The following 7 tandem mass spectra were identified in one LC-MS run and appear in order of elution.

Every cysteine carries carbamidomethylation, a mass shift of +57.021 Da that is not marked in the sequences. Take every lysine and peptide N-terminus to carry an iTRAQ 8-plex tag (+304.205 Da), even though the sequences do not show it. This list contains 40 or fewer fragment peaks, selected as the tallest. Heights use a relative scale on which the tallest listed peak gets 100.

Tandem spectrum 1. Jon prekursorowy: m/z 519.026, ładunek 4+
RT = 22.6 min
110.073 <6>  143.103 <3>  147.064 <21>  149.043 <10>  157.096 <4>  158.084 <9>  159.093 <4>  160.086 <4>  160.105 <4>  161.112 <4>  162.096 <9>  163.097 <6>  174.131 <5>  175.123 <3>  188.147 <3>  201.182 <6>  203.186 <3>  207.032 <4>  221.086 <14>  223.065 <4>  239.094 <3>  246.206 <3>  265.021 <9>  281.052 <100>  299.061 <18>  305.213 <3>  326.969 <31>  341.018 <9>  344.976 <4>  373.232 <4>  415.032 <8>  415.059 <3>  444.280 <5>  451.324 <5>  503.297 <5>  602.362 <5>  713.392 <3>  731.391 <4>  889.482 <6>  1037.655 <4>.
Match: RPDSTWHSAEVIQSR
P(correct): 0.90
Modifications: only the fixed ones | Intensity explained: 10% | Taxon: Felis catus
Marked peaks:
110.073 <6>[imm(H)]  143.103 <3>[?]  147.064 <21>[?]  149.043 <10>[?]  157.096 <4>[?]  158.084 <9>[?]  159.093 <4>[imm(W)]  160.086 <4>[?]  160.105 <4>[?]  161.112 <4>[?]  162.096 <9>[?]  163.097 <6>[?]  174.131 <5>[?]  175.123 <3>[?]  188.147 <3>[?]  201.182 <6>[?]  203.186 <3>[?]  207.032 <4>[?]  221.086 <14>[?]  223.065 <4>[?]  239.094 <3>[?]  246.206 <3>[?]  265.021 <9>[?]  281.052 <100>[?]  299.061 <18>[?]  305.213 <3>[tag ion]  326.969 <31>[?]  341.018 <9>[?]  344.976 <4>[?]  373.232 <4>[?]  415.032 <8>[?]  415.059 <3>[?]  444.280 <5>[?]  451.324 <5>[?]  503.297 <5>[y4]  602.362 <5>[y5]  713.392 <3>[y6-H2O]  731.391 <4>[y6]  889.482 <6>[y8]  1037.655 <4>[?].

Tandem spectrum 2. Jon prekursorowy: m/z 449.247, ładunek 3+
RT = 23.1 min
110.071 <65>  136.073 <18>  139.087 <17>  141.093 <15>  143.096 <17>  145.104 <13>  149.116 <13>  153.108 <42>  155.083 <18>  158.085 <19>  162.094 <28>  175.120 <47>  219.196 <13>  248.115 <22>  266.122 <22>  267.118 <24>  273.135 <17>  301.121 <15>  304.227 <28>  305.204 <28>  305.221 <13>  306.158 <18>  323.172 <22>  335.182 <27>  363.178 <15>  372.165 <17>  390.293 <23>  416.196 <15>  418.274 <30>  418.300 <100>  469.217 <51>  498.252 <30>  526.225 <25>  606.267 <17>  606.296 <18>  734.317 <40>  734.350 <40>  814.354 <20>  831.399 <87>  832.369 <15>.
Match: LPPGAHYMR
P(correct): 0.99
Modifications: only the fixed ones | Intensity explained: 47% | Taxon: Felis catus
Marked peaks:
110.071 <65>[imm(H)]  136.073 <18>[imm(Y)]  139.087 <17>[?]  141.093 <15>[?]  143.096 <17>[?]  145.104 <13>[?]  149.116 <13>[?]  153.108 <42>[?]  155.083 <18>[internal PG]  158.085 <19>[?]  162.094 <28>[?]  175.120 <47>[y1]  219.196 <13>[?]  248.115 <22>[?]  266.122 <22>[?]  267.118 <24>[?]  273.135 <17>[?]  301.121 <15>[?]  304.227 <28>[?]  305.204 <28>[?]  305.221 <13>[?]  306.158 <18>[y2]  323.172 <22>[internal PPGA]  335.182 <27>[?]  363.178 <15>[internal PGAH]  372.165 <17>[?]  390.293 <23>[?]  416.196 <15>[y7++]  418.274 <30>[?]  418.300 <100>[b1]  469.217 <51>[y3]  498.252 <30>[?]  526.225 <25>[?]  606.267 <17>[?]  606.296 <18>[?]  734.317 <40>[?]  734.350 <40>[y6]  814.354 <20>[y7-NH3]  831.399 <87>[y7]  832.369 <15>[?].

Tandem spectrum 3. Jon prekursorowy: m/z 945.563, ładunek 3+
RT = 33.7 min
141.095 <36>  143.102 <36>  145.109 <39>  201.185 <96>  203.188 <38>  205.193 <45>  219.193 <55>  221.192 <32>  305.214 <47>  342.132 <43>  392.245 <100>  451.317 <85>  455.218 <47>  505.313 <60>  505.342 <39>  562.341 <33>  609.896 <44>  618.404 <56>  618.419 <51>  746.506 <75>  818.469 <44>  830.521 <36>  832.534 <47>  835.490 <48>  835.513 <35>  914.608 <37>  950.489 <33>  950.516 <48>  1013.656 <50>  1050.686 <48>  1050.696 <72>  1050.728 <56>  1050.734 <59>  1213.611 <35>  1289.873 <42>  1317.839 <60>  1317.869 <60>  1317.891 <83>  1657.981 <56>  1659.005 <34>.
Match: SIIKPAVPDEIIDQQQK
P(correct): 0.99
Modifications: only the fixed ones | Intensity explained: 34% | Taxon: Felis catus
Marked peaks:
141.095 <36>[?]  143.102 <36>[?]  145.109 <39>[?]  201.185 <96>[?]  203.188 <38>[?]  205.193 <45>[?]  219.193 <55>[?]  221.192 <32>[?]  305.214 <47>[tag ion]  342.132 <43>[?]  392.245 <100>[b1]  451.317 <85>[y1]  455.218 <47>[?]  505.313 <60>[?]  505.342 <39>[?]  562.341 <33>[y2-NH3]  609.896 <44>[b6++]  618.404 <56>[?]  618.419 <51>[b3]  746.506 <75>[?]  818.469 <44>[y4-NH3]  830.521 <36>[?]  832.534 <47>[?]  835.490 <48>[y4]  835.513 <35>[?]  914.608 <37>[?]  950.489 <33>[?]  950.516 <48>[y5]  1013.656 <50>[?]  1050.686 <48>[?]  1050.696 <72>[?]  1050.728 <56>[b4]  1050.734 <59>[?]  1213.611 <35>[?]  1289.873 <42>[a7]  1317.839 <60>[?]  1317.869 <60>[b7]  1317.891 <83>[?]  1657.981 <56>[?]  1659.005 <34>[b10].

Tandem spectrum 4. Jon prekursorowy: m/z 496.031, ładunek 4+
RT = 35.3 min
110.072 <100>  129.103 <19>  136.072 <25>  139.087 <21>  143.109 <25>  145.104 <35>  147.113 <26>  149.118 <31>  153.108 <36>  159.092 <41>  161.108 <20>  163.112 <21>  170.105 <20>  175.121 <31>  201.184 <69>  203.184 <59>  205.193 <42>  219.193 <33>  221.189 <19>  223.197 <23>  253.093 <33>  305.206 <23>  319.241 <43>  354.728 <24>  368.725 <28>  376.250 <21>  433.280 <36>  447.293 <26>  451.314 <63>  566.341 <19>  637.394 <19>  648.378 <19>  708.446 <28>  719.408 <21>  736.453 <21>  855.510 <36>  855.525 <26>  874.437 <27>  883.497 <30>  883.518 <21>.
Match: AAMKPGWEDLVR
P(correct): 0.90
Modifications: only the fixed ones | Intensity explained: 12% | Taxon: Felis catus
Marked peaks:
110.072 <100>[?]  129.103 <19>[?]  136.072 <25>[?]  139.087 <21>[?]  143.109 <25>[?]  145.104 <35>[?]  147.113 <26>[?]  149.118 <31>[?]  153.108 <36>[?]  159.092 <41>[imm(W)]  161.108 <20>[?]  163.112 <21>[?]  170.105 <20>[?]  175.121 <31>[y1]  201.184 <69>[?]  203.184 <59>[?]  205.193 <42>[?]  219.193 <33>[?]  221.189 <19>[?]  223.197 <23>[?]  253.093 <33>[?]  305.206 <23>[?]  319.241 <43>[?]  354.728 <24>[?]  368.725 <28>[?]  376.250 <21>[b1]  433.280 <36>[?]  447.293 <26>[b2]  451.314 <63>[?]  566.341 <19>[?]  637.394 <19>[?]  648.378 <19>[?]  708.446 <28>[?]  719.408 <21>[?]  736.453 <21>[?]  855.510 <36>[?]  855.525 <26>[?]  874.437 <27>[y7]  883.497 <30>[?]  883.518 <21>[?].

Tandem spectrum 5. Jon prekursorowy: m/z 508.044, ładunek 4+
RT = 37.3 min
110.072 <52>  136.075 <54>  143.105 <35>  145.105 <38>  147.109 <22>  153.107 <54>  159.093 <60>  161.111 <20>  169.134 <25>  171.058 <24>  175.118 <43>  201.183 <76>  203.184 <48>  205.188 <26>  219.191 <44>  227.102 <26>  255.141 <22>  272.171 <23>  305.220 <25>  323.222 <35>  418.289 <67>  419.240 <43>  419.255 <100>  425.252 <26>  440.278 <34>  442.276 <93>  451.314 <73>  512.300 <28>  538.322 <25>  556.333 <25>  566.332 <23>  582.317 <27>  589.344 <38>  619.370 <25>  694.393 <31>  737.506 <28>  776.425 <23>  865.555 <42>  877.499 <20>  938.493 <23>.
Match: KQPEYWFAVPR
P(correct): 0.99
Modifications: only the fixed ones | Intensity explained: 27% | Taxon: Felis catus
Marked peaks:
110.072 <52>[?]  136.075 <54>[imm(Y)]  143.105 <35>[?]  145.105 <38>[?]  147.109 <22>[?]  153.107 <54>[?]  159.093 <60>[imm(W)]  161.111 <20>[?]  169.134 <25>[?]  171.058 <24>[?]  175.118 <43>[y1]  201.183 <76>[?]  203.184 <48>[?]  205.188 <26>[?]  219.191 <44>[?]  227.102 <26>[?]  255.141 <22>[y2-NH3]  272.171 <23>[y2]  305.220 <25>[?]  323.222 <35>[?]  418.289 <67>[?]  419.240 <43>[?]  419.255 <100>[?]  425.252 <26>[y4-NH3]  440.278 <34>[?]  442.276 <93>[y4]  451.314 <73>[?]  512.300 <28>[?]  538.322 <25>[?]  556.333 <25>[?]  566.332 <23>[?]  582.317 <27>[?]  589.344 <38>[y5]  619.370 <25>[?]  694.393 <31>[?]  737.506 <28>[b1]  776.425 <23>[?]  865.555 <42>[?]  877.499 <20>[?]  938.493 <23>[y7].

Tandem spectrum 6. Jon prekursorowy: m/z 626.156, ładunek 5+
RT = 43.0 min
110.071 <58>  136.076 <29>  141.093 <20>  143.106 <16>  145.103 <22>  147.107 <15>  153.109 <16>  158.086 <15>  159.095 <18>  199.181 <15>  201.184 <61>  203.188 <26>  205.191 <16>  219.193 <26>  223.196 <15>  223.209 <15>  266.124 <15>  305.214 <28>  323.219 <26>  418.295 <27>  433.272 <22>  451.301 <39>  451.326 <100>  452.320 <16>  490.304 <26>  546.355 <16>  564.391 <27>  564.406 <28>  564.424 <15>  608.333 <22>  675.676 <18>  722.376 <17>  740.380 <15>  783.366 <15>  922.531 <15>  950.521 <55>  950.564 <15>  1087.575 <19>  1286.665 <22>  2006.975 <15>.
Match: QGYSPLHQAAQQGHTDIVTLLLK
P(correct): 0.90
Modifications: only the fixed ones | Intensity explained: 46% | Taxon: Felis catus
Marked peaks:
110.071 <58>[imm(H)]  136.076 <29>[imm(Y)]  141.093 <20>[?]  143.106 <16>[?]  145.103 <22>[?]  147.107 <15>[?]  153.109 <16>[?]  158.086 <15>[?]  159.095 <18>[?]  199.181 <15>[?]  201.184 <61>[?]  203.188 <26>[?]  205.191 <16>[?]  219.193 <26>[?]  223.196 <15>[?]  223.209 <15>[?]  266.124 <15>[internal HQ]  305.214 <28>[tag ion]  323.219 <26>[?]  418.295 <27>[?]  433.272 <22>[b1]  451.301 <39>[?]  451.326 <100>[y1]  452.320 <16>[?]  490.304 <26>[?]  546.355 <16>[?]  564.391 <27>[?]  564.406 <28>[y2]  564.424 <15>[?]  608.333 <22>[b8++]  675.676 <18>[?]  722.376 <17>[b4-H2O]  740.380 <15>[b4]  783.366 <15>[?]  922.531 <15>[a6]  950.521 <55>[b6]  950.564 <15>[?]  1087.575 <19>[b7]  1286.665 <22>[b9]  2006.975 <15>[b16-NH3].

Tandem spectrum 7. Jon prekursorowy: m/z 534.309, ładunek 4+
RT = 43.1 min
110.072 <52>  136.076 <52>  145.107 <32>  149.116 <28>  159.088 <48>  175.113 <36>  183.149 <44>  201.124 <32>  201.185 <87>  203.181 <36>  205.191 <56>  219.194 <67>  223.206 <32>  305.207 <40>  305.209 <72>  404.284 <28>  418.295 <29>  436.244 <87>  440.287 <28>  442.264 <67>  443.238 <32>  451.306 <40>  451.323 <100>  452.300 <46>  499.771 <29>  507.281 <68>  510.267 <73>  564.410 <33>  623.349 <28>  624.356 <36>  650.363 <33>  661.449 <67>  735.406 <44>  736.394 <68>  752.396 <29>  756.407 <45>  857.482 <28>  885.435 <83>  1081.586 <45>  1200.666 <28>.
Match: HWQEITFNLPIK
P(correct): 0.99
Modifications: only the fixed ones | Intensity explained: 33% | Taxon: Felis catus
Marked peaks:
110.072 <52>[imm(H)]  136.076 <52>[?]  145.107 <32>[?]  149.116 <28>[?]  159.088 <48>[?]  175.113 <36>[?]  183.149 <44>[?]  201.124 <32>[?]  201.185 <87>[?]  203.181 <36>[?]  205.191 <56>[?]  219.194 <67>[?]  223.206 <32>[?]  305.207 <40>[?]  305.209 <72>[tag ion]  404.284 <28>[?]  418.295 <29>[?]  436.244 <87>[?]  440.287 <28>[?]  442.264 <67>[b1]  443.238 <32>[b4++]  451.306 <40>[?]  451.323 <100>[y1]  452.300 <46>[?]  499.771 <29>[b5++]  507.281 <68>[?]  510.267 <73>[?]  564.410 <33>[y2]  623.349 <28>[?]  624.356 <36>[?]  650.363 <33>[?]  661.449 <67>[y3]  735.406 <44>[?]  736.394 <68>[?]  752.396 <29>[?]  756.407 <45>[b3]  857.482 <28>[?]  885.435 <83>[b4]  1081.586 <45>[b6-H2O]  1200.666 <28>[?].

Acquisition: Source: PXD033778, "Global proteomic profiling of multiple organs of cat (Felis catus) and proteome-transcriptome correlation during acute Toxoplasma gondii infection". Derived from Felis catus. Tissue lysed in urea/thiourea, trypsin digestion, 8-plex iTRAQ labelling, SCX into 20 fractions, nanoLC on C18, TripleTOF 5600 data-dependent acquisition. The sample: time: 7 days post-infection. The protein sample was treated with trypsin for digestion. Spectra from TripleTOF 5600.